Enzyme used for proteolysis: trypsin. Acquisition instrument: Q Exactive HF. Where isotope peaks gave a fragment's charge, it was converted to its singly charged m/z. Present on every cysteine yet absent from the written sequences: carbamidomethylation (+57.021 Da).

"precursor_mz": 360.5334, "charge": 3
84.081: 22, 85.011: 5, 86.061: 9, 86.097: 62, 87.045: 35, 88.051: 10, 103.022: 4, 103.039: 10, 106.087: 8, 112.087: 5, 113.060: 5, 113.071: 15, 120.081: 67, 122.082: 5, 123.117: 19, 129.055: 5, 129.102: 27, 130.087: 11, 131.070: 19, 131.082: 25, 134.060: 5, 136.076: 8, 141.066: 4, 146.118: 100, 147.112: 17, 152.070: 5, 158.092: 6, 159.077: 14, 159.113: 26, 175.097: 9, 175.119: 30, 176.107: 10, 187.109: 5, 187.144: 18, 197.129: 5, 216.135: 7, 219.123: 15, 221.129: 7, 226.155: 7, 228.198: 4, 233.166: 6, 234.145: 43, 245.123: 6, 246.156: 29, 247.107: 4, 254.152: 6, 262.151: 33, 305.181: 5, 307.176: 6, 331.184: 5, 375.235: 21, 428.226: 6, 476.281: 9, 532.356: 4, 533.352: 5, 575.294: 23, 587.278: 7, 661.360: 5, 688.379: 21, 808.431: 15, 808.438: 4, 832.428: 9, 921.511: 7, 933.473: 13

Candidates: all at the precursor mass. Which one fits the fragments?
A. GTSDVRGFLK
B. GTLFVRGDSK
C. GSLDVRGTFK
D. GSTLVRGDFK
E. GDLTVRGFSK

B, that is, GTLFVRGDSK. b and y ions with a match: 4 for A, 8 for B, 2 for C, 2 for D and 3 for E.

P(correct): 98%
Annotated peaks:
147.11	y1
234.15	y2
661.36	y6
331.18	y6++
808.43	y7
921.51	y8
159.08	b2
933.47	b9
129.10	y1-H2O
130.09	y1-NH3
216.14	y2-H2O
141.07	b2-H2O
254.15	b3-H2O
131.08	a2
428.23	internal VRGD
84.08	immonium K-NH3
86.10	immonium L/I
112.09	immonium R-NH3
120.08	immonium F